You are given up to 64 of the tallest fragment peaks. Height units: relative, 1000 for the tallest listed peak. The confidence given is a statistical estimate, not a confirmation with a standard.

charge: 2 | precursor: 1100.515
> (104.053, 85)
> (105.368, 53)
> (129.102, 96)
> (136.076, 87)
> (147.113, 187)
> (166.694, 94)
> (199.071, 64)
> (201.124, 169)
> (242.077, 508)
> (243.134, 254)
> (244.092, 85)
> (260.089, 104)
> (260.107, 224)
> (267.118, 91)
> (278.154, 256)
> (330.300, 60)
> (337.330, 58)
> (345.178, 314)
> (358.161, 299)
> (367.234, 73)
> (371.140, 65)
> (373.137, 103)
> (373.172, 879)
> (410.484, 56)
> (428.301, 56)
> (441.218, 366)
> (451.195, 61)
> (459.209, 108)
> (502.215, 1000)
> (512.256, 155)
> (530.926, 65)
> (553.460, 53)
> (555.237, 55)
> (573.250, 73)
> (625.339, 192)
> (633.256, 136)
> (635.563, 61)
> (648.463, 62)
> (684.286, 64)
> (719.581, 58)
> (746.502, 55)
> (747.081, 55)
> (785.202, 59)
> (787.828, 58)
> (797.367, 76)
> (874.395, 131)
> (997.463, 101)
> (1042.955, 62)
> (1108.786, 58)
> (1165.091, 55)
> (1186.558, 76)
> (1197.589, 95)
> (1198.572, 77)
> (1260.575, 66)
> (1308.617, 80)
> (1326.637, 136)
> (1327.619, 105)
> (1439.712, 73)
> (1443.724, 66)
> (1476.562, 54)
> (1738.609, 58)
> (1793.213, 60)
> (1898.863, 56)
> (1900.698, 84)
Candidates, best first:
* (carb)-TDLEMQIESLNEELAYMK [high]
Modified residues: carbamylation on the N-terminus; Molecular formula: C93H150N22O35S2; Monoisotopic mass: 2199.0075 Da; Bonds covered: 13 of 17; Observed mass: 2199.015 Da
Matched peaks:
147.11  y(1)
278.15  y(2)
441.22  y(3)
512.26  y(4)
625.34  y(5)
997.46  y(8)
1197.59  y(10)
1326.64  y(11)
1439.71  y(12)
260.09  b(2)
373.17  b(3)
502.22  b(4)
633.26  b(5)
874.40  b(7)
129.10  y(1)-H2O
1308.62  y(11)-H2O
242.08  b(2)-H2O
345.18  a(3)
201.12  SL internal
243.13  LE internal
244.09  NE internal
260.11  MQ internal
358.16  DLE internal
373.14  NEE internal
104.05  Imm-M
136.08  Imm-Y

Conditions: The sample derives from Homo sapiens. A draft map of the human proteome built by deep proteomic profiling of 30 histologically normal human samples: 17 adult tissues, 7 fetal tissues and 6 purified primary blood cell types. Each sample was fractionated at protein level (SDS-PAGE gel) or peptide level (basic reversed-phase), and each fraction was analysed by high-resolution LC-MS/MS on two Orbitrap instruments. Conditions of this sample: clinical group: histologically normal; time: adult; material: esophagus; extract: basic reversed-phase peptide fractionation; method: basic reversed-phase fractionation, LTQ Orbitrap Velos; fraction: 06. Enzyme used for proteolysis: trypsin. The spectra were recorded with HCD fragmentation.